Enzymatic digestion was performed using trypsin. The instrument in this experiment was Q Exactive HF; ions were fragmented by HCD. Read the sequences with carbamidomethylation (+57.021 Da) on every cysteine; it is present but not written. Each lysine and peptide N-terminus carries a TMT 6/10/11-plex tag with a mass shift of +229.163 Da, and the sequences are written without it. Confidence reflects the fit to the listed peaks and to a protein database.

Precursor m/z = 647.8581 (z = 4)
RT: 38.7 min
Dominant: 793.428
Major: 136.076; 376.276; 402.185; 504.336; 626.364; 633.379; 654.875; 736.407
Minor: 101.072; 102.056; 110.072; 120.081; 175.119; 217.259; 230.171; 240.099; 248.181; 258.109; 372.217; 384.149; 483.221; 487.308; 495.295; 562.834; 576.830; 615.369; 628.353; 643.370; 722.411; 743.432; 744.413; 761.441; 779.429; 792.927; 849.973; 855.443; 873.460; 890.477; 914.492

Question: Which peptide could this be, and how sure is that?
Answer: EKLCYVGYNIEQEQK (confidence 0.99)

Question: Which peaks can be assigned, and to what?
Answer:
101.072 → imm Q
102.056 → imm E
136.076 → imm Y
230.171 → intact tag
240.099 → EQ-18 internal
258.109 → EQ internal
372.217 → y(4)-18^2
376.276 → y(1)
487.308 → y(2)-17
495.295 → b(4)^2
504.336 → y(2)
576.830 → b(5)^2
615.369 → y(3)-18
626.364 → b(6)^2
633.379 → y(3)
654.875 → b(7)^2
736.407 → b(8)^2
743.432 → y(4)-18
744.413 → y(4)-17
761.441 → y(4)
793.428 → b(9)^2
849.973 → b(10)^2
873.460 → y(5)-17
890.477 → y(5)
914.492 → b(11)^2

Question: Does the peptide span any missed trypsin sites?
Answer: The missed-cleavage count is 1, with no cut after K2.

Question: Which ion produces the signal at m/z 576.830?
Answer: Peak at m/z 576.830, assigned b(5)^2: the first 5 residues (EKLCY), charge 2+.

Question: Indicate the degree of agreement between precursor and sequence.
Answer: Since the calculated m/z is 647.8554, the error works out to +4.2 ppm.

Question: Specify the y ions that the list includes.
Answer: y1, y2, y3, y4 and y5.